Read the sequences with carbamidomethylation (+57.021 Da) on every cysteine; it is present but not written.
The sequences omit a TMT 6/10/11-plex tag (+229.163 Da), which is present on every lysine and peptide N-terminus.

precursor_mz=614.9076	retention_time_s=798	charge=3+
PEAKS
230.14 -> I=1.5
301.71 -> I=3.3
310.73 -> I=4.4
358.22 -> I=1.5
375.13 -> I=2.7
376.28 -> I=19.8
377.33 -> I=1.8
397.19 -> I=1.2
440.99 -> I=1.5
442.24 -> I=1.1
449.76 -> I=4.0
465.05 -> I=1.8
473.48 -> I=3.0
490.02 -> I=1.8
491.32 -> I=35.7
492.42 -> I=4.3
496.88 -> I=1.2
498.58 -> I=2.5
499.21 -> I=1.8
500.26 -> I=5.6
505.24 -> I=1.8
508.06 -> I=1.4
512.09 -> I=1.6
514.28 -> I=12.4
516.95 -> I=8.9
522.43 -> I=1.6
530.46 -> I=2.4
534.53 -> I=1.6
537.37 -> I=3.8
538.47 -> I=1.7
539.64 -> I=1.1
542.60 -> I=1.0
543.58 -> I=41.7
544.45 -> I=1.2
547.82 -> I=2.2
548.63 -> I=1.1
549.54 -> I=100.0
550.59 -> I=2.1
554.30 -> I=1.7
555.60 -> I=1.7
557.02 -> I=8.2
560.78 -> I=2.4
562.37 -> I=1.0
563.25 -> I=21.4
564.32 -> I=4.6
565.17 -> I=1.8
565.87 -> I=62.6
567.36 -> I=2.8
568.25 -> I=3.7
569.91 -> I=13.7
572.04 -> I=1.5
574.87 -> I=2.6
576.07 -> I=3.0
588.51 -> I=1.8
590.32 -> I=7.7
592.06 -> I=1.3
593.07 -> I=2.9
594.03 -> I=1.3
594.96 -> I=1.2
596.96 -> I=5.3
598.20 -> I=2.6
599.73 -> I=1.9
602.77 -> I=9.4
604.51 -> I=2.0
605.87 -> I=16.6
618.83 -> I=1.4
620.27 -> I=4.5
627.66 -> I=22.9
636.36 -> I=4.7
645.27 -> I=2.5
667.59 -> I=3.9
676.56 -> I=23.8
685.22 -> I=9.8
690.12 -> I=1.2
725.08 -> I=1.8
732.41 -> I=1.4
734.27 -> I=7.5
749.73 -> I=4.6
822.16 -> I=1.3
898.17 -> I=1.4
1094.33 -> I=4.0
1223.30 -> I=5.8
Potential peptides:
1. QGDDS[+79.9663]S[+79.9663]DEEDK, 99%
Modifications: phosphorylation on S5 and phosphorylation on S6; Precursor mass error: -0.1 ppm; Explained intensity: 29%; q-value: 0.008; Organism: Homo sapiens
Assignments: y1 (376.28) | y2 (491.32) | y3 (620.27) | y3++ (310.73) | b3 (530.46) | b4 (645.27) | b7 (1094.33) | b7++ (547.82) | b8 (1223.30) | b9++ (676.56) | b8-H3PO4++ (563.25) | b9-H3PO4++ (627.66) | b10-H3PO4++ (685.22) | y1 M+1 (377.33) | y2 M+1 (492.42)

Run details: The sample under study is from Homo sapiens. The study examines how short (3 h) amino acid withdrawal remodels the phosphoproteome of cytosolic and nuclear fractions of HEK293T cells. Fractionated samples from fed and starved cells were combined by TMT labelling, enriched for phosphopeptides and split into high-pH fractions. Experimental condition: strain: HEK293T; material: cells; extract: phosphopeptide enrichment (Fe-NTA); fraction: 1. The peptides result from digestion with trypsin. MS2 spectra: CID, acquired on Orbitrap Fusion Lumos. Fragment tolerance: 0.5 m/z.